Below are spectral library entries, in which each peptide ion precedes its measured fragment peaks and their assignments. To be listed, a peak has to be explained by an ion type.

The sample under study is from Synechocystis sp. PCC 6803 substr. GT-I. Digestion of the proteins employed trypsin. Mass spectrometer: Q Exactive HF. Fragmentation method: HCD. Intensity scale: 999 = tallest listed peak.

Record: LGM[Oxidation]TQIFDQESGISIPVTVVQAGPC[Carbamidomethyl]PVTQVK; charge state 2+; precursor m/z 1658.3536
{246.18, 201} = y2
{475.29, 108} = y4
{547.26, 81} = b5
{642.33, 49} = b6-H2O
{660.34, 67} = b6
{671.41, 109} = y6
{807.41, 65} = b7
{922.43, 55} = b8
{928.49, 141} = y8
{985.51, 397} = y9
{1050.49, 55} = b9
{1056.55, 197} = y10
{1167.58, 82} = y11-NH3
{1179.54, 82} = b10
{1184.61, 135} = y11
{1283.68, 173} = y12
{1323.58, 53} = b12
{1382.76, 65} = y13
{1436.67, 127} = b13
{1483.80, 134} = y14
{1505.69, 83} = b14-H2O
{1523.70, 51} = b14
{1618.78, 98} = b15-H2O
{1636.78, 71} = b15
{1679.92, 999} = y16
{1793.00, 107} = y17
{1880.03, 311} = y18
{2050.15, 67} = y20
{2137.17, 90} = y21
{2266.20, 50} = y22
{2656.36, 55} = y25
Certainty: 99%

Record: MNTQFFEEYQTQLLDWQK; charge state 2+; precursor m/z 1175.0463
{198.09, 83} = int NT-H2O
{212.10, 131} = int TQ-H2O
{216.10, 181} = int NT
{229.06, 76} = b2-NH3
{230.11, 404} = int TQ
{246.09, 676} = b2
{257.16, 153} = y2-H2O
{258.15, 280} = y2-NH3
{275.17, 234} = y2
{276.13, 106} = int QF
{277.12, 92} = int FE
{295.14, 89} = int FF
{302.11, 97} = int DW
{315.15, 160} = int WQ
{326.15, 115} = int NTQ-H2O
{329.13, 225} = b3-H2O
{344.16, 179} = int NTQ
{347.14, 389} = b3
{377.18, 175} = int TQF
{424.19, 91} = int FFE
{457.19, 298} = b4-H2O
{458.17, 142} = b4-NH3
{461.25, 663} = y3
{475.20, 327} = b4
{491.23, 162} = int NTQF
{576.28, 999} = y4
{594.27, 89} = a5
{604.25, 153} = b5-H2O
{605.24, 202} = b5-NH3
{622.27, 293} = b5
{689.36, 617} = y5
{751.32, 134} = b6-H2O
{752.31, 157} = b6-NH3
{769.34, 92} = b6
{802.45, 543} = y6
{881.35, 127} = b7-NH3
{913.48, 170} = y7-NH3
{930.50, 247} = y7
{1010.39, 120} = b8-NH3
{1027.42, 76} = b8
{1031.55, 706} = y8
{1142.59, 230} = y9-NH3
{1159.61, 453} = y9
{1322.68, 824} = y10
{1433.71, 121} = y11-H2O
{1451.72, 639} = y11
{1562.75, 150} = y12-H2O
{1580.76, 791} = y12
{1710.82, 96} = y13-NH3
{1727.83, 977} = y13
{1857.89, 98} = y14-NH3
{1874.90, 650} = y14
Certainty: 99%